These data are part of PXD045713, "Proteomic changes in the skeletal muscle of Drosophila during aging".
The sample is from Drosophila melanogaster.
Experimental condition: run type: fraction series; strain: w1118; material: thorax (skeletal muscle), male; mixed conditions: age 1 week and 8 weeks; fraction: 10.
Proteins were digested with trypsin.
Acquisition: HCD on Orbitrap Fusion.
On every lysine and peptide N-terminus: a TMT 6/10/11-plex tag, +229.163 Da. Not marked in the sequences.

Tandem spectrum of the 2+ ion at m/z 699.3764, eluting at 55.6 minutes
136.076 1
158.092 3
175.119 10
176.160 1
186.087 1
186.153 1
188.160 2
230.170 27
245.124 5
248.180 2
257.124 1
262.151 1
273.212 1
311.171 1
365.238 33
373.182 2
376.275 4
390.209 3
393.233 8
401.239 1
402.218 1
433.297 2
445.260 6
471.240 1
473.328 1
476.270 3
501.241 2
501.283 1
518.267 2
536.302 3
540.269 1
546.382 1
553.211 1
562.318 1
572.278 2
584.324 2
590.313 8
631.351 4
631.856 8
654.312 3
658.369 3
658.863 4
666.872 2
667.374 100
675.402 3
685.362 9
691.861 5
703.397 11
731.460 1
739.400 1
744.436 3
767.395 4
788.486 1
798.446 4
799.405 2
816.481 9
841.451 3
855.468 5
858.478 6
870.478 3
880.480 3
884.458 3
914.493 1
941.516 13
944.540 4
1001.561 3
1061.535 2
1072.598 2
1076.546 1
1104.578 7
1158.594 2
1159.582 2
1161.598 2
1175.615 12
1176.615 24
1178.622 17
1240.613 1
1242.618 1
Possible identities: {"YM(ox)NLLQGASR": "very high"}
PTMs: oxidation on M2
Formula: C57[13C]4H101N16[15N]O18S
Precursor mass error: +3.3 ppm
Matched intensity: 63%
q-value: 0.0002
Source protein: MICOS complex subunit Mic60 (Mitofilin, P91928)
Location: 695-704
Neutral mass: 1396.738 Da
Order not shown by the fragments: G7-A8
Peak annotations:
* 136.08 = Imm-Y
* 158.09 = y1-NH3
* 175.12 = y1
* 230.17 = cleaved tag
* 245.12 = y2-NH3
* 257.12 = internal QGA
* 262.15 = y2
* 365.24 = a1
* 373.18 = y4-NH3
* 390.21 = y4
* 393.23 = b1
* 476.27 = b2-CH4SO
* 501.24 = y5-NH3
* 518.27 = y5
* 540.27 = b2
* 590.31 = b3-CH4SO
* 631.35 = y6
* 654.31 = b3
* 667.37 = prec-CH4SO²⁺
* 703.40 = b4-CH4SO
* 739.40 = a4
* 744.44 = y7
* 767.40 = b4
* 816.48 = b5-CH4SO
* 841.45 = y8-NH3
* 858.48 = y8
* 880.48 = b5
* 941.52 = y9-CH4SO
* 944.54 = b6-CH4SO
* 1001.56 = b7-CH4SO
* 1072.60 = b8-CH4SO